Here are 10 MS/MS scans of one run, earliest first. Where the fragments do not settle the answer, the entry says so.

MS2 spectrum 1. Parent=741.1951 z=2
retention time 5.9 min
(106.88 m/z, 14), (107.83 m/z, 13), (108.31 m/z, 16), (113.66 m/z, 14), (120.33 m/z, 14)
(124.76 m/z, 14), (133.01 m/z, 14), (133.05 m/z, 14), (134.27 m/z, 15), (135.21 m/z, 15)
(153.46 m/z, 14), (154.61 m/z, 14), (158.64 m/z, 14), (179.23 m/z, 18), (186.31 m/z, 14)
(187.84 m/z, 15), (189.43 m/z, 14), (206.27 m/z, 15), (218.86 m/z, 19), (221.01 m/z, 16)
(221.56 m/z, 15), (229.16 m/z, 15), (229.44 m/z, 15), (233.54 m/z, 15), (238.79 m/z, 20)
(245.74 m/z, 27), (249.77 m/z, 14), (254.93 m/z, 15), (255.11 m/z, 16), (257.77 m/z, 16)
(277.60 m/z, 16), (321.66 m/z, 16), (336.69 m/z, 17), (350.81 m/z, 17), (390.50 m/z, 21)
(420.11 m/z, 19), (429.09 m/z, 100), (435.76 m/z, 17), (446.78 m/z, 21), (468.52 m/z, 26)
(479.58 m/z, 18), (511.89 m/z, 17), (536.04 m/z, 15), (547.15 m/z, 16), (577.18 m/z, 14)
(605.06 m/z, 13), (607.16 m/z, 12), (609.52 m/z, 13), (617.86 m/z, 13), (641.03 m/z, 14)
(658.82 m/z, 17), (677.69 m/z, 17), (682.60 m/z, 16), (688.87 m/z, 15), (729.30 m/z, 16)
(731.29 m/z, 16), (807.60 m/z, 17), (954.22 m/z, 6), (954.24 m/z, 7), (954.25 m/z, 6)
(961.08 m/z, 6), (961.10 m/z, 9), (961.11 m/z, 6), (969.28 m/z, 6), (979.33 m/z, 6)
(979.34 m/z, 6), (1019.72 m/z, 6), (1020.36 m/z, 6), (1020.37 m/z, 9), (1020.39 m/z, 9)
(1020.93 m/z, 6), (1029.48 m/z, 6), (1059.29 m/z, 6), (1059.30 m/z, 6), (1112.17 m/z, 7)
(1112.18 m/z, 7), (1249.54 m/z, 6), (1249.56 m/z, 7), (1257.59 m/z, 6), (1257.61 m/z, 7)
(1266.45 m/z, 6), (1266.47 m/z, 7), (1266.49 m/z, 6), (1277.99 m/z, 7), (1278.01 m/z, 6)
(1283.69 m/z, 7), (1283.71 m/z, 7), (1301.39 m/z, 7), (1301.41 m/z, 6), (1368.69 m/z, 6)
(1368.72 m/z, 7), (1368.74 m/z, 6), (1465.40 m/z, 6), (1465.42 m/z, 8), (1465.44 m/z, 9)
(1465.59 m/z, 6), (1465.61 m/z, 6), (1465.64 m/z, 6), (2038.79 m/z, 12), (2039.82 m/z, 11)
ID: not identified

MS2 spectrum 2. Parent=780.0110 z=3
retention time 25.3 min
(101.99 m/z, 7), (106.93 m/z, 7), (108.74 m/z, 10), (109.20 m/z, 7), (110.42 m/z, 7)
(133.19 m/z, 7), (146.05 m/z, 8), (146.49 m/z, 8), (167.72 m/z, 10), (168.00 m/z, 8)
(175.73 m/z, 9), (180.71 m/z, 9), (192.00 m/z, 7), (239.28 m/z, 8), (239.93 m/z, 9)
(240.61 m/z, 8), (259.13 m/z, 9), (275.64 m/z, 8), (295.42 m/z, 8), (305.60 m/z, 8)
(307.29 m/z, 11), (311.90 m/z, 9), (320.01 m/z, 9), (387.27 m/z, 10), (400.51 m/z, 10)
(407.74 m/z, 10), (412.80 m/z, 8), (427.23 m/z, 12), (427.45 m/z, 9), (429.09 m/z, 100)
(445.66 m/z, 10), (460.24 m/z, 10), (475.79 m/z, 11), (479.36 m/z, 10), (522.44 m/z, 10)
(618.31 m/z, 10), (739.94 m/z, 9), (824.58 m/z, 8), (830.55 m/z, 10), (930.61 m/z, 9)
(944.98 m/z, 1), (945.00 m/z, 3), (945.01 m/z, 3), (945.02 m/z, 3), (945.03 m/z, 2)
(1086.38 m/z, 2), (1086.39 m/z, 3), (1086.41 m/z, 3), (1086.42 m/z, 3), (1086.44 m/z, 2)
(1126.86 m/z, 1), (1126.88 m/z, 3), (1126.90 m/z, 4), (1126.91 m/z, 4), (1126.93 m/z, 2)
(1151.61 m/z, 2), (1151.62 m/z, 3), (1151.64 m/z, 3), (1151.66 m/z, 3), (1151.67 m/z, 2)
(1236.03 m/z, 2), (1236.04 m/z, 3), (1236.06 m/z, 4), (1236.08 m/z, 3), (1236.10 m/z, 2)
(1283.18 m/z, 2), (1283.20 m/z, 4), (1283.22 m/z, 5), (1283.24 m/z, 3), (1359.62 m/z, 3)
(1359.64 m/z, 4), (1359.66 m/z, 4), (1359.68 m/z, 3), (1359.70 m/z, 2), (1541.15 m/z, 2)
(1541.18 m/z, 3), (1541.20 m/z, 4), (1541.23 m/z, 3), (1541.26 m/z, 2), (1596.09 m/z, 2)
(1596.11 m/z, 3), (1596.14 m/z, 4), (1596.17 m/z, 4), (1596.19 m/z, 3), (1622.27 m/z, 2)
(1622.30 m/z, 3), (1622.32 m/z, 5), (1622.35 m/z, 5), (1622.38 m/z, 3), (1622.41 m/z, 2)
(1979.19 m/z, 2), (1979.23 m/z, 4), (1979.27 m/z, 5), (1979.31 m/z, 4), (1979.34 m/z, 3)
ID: unidentified

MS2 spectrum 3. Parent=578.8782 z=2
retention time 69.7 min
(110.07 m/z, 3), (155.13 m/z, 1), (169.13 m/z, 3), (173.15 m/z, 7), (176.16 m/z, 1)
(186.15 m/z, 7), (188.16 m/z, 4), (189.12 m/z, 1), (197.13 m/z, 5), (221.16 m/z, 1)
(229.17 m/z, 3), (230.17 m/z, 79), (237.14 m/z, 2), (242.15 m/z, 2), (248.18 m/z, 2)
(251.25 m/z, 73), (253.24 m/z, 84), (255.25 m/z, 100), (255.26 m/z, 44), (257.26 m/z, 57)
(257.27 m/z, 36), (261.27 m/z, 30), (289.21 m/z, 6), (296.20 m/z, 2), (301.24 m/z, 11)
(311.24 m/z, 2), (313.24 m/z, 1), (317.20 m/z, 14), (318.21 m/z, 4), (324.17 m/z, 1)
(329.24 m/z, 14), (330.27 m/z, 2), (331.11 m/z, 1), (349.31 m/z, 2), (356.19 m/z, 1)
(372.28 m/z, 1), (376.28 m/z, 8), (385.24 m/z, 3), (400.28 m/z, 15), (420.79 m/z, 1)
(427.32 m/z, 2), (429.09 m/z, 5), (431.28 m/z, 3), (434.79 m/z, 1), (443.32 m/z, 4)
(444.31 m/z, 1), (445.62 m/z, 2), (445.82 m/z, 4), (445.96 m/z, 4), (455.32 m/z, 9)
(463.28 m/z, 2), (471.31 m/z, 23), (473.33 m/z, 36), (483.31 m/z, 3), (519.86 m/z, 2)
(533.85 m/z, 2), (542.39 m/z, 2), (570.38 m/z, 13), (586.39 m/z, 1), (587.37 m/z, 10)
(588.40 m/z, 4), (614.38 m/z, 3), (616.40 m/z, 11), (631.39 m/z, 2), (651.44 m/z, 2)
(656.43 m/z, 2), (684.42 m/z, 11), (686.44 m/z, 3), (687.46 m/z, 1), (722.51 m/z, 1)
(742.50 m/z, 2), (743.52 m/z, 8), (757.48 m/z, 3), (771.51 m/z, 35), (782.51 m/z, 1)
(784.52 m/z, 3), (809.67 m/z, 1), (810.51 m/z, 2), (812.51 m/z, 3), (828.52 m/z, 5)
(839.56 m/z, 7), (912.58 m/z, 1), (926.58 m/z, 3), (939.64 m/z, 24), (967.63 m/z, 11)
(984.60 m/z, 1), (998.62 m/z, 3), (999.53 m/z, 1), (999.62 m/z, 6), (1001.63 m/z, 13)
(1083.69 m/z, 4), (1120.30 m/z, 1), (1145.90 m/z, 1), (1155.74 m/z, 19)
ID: (tmt)-VAAVNPK(tmt) (fairly high)
Matched peaks:
230.17: whole tag
301.24: a1+
329.24: b1+
372.28: a2+
376.28: y1+
400.28: b2+
443.32: a3+
455.32: y2-H2O+
471.31: b3+
473.33: y2+
542.39: a4+
570.38: b4+
587.37: y3+
656.43: a5+
684.42: b5+
686.44: y4+
757.48: y5+
828.52: y6+

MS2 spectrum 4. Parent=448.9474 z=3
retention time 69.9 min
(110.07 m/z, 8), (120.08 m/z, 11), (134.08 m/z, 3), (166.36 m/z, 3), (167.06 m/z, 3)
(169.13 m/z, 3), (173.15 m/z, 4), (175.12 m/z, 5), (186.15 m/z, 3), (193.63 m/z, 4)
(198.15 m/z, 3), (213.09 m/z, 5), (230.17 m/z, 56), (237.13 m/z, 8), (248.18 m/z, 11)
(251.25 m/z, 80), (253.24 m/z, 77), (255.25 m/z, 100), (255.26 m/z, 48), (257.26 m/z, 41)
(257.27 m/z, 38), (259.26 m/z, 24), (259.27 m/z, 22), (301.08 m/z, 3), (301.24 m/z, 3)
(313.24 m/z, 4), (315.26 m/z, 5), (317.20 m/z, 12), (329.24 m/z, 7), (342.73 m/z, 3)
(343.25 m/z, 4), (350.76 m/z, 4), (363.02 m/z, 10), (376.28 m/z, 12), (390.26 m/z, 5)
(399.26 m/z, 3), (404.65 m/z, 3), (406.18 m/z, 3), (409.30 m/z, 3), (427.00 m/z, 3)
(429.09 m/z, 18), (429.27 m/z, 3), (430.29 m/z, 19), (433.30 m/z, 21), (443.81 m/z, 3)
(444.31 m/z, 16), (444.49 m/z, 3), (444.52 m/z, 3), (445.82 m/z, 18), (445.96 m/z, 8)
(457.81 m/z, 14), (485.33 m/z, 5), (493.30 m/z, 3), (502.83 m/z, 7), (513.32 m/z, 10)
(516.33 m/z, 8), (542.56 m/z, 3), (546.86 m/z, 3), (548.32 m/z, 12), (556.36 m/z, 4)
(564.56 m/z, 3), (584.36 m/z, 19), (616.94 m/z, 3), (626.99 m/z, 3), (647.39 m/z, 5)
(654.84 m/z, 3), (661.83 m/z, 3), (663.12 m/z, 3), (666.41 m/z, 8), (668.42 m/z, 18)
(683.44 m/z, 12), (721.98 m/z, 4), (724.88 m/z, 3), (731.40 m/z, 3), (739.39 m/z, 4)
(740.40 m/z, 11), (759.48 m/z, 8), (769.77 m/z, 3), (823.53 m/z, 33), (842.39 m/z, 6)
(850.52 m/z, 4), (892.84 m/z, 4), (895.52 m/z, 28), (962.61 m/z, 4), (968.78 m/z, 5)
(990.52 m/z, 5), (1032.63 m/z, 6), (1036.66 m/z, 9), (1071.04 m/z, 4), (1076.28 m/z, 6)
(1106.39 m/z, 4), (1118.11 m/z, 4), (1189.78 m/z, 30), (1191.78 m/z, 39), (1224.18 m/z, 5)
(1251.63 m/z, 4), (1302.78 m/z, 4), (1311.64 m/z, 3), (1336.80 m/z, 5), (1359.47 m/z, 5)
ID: unknown

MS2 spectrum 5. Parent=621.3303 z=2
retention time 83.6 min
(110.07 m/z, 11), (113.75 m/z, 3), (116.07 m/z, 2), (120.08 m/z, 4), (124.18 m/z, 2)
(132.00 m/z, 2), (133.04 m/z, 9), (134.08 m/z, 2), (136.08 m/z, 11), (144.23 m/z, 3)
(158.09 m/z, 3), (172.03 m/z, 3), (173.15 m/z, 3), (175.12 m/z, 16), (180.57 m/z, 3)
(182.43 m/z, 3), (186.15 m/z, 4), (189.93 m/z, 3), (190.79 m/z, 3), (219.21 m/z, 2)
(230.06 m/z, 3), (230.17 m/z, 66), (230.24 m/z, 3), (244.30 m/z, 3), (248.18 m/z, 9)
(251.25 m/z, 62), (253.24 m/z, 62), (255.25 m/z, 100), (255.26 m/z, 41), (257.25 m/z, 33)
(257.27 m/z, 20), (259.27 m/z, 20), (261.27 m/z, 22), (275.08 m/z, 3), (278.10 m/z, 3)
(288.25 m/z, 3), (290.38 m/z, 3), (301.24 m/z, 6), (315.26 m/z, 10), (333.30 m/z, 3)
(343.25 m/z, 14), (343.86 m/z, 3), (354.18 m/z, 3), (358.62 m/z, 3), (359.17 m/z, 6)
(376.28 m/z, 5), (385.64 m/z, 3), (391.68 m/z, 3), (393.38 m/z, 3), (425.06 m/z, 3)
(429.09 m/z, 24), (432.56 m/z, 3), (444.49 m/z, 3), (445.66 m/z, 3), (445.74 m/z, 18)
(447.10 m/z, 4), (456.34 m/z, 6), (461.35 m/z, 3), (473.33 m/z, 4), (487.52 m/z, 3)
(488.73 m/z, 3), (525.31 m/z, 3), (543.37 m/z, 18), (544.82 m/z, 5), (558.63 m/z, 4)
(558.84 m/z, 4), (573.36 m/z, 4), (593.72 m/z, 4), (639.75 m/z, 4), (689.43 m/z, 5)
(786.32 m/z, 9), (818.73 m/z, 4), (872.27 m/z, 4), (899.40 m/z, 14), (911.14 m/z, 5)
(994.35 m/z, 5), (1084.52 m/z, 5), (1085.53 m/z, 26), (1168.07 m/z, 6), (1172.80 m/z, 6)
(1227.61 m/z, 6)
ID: none found

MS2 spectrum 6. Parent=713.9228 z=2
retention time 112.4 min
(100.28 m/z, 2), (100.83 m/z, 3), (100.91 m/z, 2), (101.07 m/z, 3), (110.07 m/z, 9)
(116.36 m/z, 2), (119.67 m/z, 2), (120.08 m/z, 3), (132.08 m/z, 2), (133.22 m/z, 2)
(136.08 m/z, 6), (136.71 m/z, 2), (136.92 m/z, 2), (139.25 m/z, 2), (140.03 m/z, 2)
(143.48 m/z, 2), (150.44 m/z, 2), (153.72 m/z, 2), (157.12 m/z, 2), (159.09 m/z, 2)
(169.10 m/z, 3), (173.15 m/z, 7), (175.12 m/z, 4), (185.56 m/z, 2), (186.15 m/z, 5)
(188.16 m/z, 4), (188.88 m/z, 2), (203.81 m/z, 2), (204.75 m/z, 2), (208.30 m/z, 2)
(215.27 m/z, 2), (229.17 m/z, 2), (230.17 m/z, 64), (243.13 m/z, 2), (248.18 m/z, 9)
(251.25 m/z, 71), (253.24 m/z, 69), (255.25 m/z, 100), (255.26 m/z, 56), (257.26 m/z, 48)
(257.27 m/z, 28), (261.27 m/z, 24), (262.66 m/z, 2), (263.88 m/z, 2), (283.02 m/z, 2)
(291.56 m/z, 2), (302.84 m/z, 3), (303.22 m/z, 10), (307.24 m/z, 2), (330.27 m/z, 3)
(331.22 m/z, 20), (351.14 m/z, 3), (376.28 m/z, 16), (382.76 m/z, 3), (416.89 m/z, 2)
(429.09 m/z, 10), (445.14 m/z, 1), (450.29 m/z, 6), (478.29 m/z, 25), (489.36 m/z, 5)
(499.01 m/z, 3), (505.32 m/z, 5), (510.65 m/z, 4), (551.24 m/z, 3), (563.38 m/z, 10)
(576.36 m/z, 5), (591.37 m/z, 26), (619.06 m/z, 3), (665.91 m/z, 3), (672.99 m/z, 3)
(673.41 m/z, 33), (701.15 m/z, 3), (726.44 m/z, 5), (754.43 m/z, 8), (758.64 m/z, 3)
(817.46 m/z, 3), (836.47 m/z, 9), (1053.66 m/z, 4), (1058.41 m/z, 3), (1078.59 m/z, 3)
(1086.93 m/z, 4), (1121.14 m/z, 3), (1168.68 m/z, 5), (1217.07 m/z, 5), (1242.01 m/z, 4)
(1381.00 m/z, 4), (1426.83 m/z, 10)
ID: (tmt)-TFLYPAEK(tmt) (fairly high)
Matched peaks:
120.08: imm. F
136.08: imm. Y
230.17: whole tag
303.22: a1+
331.22: b1+
376.28: y1+
450.29: a2+
478.29: b2+
505.32: y2+
563.38: a3+
576.36: y3+
591.37: b3+
673.41: y4+
726.44: a4+
754.43: b4+
836.47: y5+
1426.83: precursor+

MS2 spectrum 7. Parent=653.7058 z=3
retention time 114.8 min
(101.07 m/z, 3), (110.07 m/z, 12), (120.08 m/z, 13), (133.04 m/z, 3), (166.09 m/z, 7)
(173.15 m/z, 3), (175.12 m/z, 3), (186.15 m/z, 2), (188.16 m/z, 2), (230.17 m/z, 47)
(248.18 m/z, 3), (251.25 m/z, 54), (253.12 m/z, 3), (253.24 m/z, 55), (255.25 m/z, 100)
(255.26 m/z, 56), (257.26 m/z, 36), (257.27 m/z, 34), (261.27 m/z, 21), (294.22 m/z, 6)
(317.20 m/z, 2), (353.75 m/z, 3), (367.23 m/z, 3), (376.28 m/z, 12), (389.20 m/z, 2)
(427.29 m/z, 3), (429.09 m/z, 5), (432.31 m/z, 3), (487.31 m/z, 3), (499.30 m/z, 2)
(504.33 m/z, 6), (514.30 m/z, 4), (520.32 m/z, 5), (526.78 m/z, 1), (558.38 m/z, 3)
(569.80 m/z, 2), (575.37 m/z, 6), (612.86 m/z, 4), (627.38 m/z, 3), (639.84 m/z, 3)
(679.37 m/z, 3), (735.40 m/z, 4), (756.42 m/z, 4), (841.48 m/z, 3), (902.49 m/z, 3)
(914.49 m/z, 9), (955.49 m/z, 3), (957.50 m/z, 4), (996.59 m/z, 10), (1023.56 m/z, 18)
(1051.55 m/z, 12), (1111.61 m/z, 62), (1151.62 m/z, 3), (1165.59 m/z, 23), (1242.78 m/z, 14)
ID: (tmt)-K(tmt)FFDDLC(cam)AQK(tmt) (high)
Matched peaks:
101.07: imm. Q
120.08: imm. F
133.04: imm. C(cam)
230.17: whole tag
294.22: b1++
376.28: y1+
487.31: y2-NH3+
504.33: y2+
575.37: y3+
612.86: b6++
735.40: y4+
996.59: b4+
1111.61: b5+

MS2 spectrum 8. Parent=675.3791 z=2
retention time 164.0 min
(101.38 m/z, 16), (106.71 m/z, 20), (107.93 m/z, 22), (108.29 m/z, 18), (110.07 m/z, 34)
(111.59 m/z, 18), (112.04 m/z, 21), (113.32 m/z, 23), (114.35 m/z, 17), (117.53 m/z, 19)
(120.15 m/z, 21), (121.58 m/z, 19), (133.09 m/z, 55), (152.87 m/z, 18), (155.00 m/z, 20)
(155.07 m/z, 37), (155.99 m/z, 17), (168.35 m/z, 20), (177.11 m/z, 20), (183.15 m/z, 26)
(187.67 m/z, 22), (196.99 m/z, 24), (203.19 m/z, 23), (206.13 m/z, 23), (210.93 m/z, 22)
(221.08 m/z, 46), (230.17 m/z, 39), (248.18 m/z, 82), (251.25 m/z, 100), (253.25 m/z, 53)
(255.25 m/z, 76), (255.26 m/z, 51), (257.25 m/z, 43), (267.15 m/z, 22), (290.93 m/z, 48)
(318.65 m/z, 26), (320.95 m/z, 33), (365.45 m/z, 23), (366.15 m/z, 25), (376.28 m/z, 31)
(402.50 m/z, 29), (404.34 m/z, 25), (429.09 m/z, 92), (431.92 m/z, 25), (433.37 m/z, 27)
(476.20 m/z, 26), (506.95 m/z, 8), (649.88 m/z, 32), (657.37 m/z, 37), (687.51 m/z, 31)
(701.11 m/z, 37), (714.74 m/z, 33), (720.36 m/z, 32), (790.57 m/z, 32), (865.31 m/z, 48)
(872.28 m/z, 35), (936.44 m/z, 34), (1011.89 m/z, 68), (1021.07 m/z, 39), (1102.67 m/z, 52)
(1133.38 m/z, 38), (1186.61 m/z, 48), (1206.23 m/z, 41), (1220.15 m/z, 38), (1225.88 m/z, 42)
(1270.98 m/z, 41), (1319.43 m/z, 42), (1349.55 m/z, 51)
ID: unassigned

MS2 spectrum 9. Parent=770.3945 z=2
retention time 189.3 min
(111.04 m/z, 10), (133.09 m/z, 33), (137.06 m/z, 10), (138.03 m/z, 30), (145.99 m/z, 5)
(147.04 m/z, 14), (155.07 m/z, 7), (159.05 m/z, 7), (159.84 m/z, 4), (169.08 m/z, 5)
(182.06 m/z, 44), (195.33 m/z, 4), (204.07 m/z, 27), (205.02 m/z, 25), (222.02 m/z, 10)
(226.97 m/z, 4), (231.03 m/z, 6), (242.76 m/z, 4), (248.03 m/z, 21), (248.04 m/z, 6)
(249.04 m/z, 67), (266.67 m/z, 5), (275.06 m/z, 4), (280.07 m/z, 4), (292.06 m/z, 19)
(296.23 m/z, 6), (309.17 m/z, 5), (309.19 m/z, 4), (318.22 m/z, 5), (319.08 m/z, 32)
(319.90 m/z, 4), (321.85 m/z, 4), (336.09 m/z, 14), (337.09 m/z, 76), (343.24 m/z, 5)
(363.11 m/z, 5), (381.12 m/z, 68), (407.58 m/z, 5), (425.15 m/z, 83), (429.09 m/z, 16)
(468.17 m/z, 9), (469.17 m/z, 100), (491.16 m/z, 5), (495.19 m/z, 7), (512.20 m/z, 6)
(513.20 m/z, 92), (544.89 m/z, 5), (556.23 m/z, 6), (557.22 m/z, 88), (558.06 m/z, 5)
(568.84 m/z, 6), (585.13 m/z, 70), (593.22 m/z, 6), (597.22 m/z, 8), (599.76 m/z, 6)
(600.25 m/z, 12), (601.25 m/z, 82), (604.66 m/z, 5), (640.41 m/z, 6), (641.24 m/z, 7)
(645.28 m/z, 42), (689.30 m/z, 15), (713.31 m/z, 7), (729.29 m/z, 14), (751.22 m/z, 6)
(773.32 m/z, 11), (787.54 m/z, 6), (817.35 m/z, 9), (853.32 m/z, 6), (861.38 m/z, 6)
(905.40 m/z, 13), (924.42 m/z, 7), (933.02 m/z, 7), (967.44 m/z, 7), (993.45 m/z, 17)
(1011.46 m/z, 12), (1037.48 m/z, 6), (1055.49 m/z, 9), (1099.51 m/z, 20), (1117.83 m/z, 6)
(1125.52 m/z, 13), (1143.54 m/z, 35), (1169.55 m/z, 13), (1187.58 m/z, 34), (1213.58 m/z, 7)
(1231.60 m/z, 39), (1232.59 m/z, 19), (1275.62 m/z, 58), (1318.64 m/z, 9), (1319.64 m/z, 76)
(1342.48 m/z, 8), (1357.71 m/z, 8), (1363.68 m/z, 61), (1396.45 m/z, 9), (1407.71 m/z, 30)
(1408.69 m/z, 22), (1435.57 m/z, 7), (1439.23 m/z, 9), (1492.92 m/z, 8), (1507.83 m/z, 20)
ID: no peptide assigned

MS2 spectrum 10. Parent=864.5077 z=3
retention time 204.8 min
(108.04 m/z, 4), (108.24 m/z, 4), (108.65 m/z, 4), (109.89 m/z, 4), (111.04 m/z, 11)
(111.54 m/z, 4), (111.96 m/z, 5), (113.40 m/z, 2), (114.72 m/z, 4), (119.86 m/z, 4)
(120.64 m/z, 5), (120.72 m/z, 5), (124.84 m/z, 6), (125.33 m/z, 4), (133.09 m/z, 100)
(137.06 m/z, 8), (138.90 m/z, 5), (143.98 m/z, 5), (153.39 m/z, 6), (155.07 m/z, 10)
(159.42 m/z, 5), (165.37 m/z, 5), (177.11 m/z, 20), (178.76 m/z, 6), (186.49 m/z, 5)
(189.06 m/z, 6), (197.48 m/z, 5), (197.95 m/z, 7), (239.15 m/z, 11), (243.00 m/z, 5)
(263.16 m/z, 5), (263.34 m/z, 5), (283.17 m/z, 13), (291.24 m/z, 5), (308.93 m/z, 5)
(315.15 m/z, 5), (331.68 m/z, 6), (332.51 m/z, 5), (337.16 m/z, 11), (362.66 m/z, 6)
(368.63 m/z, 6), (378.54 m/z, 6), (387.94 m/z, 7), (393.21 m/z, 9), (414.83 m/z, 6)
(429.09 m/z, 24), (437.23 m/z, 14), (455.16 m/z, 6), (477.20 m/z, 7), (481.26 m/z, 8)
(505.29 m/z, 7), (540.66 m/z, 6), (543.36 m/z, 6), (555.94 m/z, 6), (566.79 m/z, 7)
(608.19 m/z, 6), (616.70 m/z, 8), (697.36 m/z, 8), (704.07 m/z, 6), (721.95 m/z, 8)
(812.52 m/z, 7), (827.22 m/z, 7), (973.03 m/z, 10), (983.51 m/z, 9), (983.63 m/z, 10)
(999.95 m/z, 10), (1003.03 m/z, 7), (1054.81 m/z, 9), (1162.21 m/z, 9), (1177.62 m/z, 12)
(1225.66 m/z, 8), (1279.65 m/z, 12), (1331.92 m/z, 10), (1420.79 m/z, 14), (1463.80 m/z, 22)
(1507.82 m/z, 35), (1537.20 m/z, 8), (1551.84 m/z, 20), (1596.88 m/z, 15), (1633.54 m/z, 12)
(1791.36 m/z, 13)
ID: no reliable match

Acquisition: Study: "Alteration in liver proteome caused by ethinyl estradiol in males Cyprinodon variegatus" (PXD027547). Sample species: Cyprinodon variegatus. Sample conditions: run type: fraction series; material: liver; sex: male; TMT mix: 5 ethinyl estradiol 100 ng/L pools and 5 solvent control (DMSO) pools; time: 7 days exposure. For digestion, trypsin was used. Measurements were performed with LTQ Orbitrap Elite as the instrument.